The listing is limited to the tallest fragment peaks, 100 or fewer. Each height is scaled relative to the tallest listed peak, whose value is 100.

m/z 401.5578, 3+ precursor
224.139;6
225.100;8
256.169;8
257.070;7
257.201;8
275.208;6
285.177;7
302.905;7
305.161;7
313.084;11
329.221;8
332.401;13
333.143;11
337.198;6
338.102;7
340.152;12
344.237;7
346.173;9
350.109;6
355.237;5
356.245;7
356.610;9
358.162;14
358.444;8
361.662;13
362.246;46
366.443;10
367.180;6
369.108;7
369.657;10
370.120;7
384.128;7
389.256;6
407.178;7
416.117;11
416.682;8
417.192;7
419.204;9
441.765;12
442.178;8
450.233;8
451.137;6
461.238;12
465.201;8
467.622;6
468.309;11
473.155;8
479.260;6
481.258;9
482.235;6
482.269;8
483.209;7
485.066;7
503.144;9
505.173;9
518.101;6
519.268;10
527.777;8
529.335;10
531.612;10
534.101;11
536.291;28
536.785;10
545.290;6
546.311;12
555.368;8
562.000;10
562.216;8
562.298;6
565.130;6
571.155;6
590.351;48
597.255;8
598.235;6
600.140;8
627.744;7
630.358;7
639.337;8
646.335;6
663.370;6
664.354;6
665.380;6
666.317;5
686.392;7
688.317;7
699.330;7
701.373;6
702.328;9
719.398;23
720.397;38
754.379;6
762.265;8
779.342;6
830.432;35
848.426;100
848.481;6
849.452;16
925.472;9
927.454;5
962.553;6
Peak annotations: {"275.208": "y2", "362.246": "y3", "590.351": "y5", "719.398": "y6", "848.426": "y7", "481.258": "y8++", "545.290": "y9++", "355.237": "b3", "701.373": "y6-H2O", "830.432": "y7-H2O", "536.291": "y9-H2O++", "536.785": "y9-NH3++", "224.139": "b2-H2O", "340.152": "int. EDI-H2O", "358.162": "int. EDI"}
Putative IDs:
* IQLEEDISKK: almost certain, 99%
Mass error: -3.2 ppm; Intensity explained: 33%; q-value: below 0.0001; Protein's organism: Homo sapiens; Measured neutral mass: 1201.652 Da; Order not shown by the fragments: D6-I7

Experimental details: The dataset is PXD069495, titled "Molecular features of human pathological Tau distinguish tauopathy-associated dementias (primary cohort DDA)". The material is from Homo sapiens. Experimental condition: material: cerebral cortex; clinical group: chronic traumatic encephalopathy; extract: sarkosyl-insoluble fraction. Digestion of the proteins employed trypsin. MS used: timsTOF Pro.